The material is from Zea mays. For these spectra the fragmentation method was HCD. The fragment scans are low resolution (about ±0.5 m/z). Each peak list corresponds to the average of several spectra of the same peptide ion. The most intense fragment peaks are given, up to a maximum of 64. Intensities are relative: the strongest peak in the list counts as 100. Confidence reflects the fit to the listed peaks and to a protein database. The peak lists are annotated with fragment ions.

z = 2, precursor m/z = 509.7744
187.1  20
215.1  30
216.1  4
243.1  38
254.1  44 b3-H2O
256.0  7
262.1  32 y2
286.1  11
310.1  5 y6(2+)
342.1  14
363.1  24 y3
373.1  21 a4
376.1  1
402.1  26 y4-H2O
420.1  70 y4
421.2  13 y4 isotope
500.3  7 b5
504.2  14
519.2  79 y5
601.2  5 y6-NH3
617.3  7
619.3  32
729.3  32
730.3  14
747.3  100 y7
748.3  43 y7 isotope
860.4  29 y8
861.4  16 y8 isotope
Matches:
* GTIEVVGTDK 99%
PTMs: none; Share of listed intensity explained: 70%; Protein: Fructose-bisphosphate aldolase, cytoplasmic isozyme (P08440); Protein's organism: Zea mays